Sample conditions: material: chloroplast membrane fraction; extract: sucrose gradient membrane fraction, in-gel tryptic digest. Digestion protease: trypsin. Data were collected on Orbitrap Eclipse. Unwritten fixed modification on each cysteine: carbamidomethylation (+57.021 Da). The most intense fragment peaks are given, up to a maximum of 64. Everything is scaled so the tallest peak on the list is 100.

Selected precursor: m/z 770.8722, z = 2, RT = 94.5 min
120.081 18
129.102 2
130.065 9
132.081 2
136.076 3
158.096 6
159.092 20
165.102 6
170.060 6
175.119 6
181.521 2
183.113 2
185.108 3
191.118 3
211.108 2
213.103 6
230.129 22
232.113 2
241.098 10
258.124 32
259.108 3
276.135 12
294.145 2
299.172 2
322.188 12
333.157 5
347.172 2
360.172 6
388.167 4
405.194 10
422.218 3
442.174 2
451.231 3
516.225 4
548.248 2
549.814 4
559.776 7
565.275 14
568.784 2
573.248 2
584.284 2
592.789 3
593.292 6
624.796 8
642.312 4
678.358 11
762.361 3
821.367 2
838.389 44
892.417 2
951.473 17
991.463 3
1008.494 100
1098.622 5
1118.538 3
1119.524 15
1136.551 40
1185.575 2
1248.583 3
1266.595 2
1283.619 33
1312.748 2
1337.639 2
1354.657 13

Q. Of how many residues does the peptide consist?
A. Its length is 12 residues.

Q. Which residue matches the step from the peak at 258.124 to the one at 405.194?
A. Between the peaks lies a gap of 147.070, matching phenylalanine (F), for which the residue mass is 147.068.

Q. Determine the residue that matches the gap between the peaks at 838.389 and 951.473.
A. The distance between the peaks is 113.084, which fits the residue mass of leucine or isoleucine (L/I), 113.084.

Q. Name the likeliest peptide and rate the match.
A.
#1 WAFQGLCINEFR (very high)

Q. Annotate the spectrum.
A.
120.08,imm F
159.09,imm W
175.12,y(1)
230.13,a(2)
258.12,b(2)
276.14,int(FQ)
299.17,int(QGL)
322.19,y(2)
333.16,int(FQG)
347.17,int(AFQ)
388.17,int(CIN)
405.19,b(3)
451.23,y(3)
516.23,b(4)-NH3
548.25,y(4)-NH3
559.78,y(9)-H2O^2
565.28,y(4)
568.78,y(9)^2
573.25,b(5)-NH3
642.31,y(10)^2
678.36,y(5)
762.36,p-NH3^2
821.37,y(6)-NH3
838.39,y(6)
951.47,y(7)
991.46,y(8)-NH3
1008.49,y(8)
1118.54,y(9)-H2O
1119.52,y(9)-NH3
1136.55,y(9)
1266.60,y(10)-NH3
1283.62,y(10)
1337.64,y(11)-NH3
1354.66,y(11)

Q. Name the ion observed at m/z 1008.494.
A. What appears at m/z 1008.494 is y(8), namely the last 8 residues (GLCINEFR), charge 1+.

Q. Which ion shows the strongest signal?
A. The ion y(8) gives the peak at m/z 1008.494; it corresponds to the last 8 residues (GLCINEFR), charge 1+.

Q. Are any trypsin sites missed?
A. Missed sites: 0.

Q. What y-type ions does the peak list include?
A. y1, y2, y3, y4, y5, y6, y7, y8, y9, y10 and y11.